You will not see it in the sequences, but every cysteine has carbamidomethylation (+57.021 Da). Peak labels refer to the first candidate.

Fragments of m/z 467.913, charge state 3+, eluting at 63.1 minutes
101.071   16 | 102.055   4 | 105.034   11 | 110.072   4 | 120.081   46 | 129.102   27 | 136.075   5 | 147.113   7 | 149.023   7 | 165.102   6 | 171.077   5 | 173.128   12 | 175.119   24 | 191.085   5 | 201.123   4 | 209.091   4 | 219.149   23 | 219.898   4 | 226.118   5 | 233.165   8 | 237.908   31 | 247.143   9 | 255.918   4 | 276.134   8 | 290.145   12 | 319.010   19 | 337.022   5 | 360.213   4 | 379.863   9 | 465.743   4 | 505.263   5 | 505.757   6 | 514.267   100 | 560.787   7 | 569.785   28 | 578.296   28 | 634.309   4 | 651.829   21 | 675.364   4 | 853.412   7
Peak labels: 175.119 [y1 +R]; 290.145 [y2 +D]; 465.743 [y7 2+]; 514.267 [y8 2+ +P]; 578.296 [y9 2+ +Q]; 651.829 [y10 2+ +F]; 247.143 [b2 +VF]; 505.263 [y8-H2O 2+]; 505.757 [y8-NH3 2+]; 569.785 [y9-NH3 2+]; 219.149 [a2]; 226.118 [int QP]; 276.134 [int FQ]; 101.071 [imm(Q)]; 102.055 [imm(E)]; 120.081 [imm(F)]
Sequence: VFQPQNLREDR
Match confidence: confident, 99%
Could also be: -
Molecular formula: C60H96N20O19; Calculated mass: 1400.7161 Da; Intensity explained: 62%; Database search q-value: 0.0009; Taxon: Homo sapiens; Precursor neutral mass: 1400.717 Da

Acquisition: Species listed for the study: Homo sapiens and Mus musculus. The digest was prepared with trypsin. Run on Q Exactive.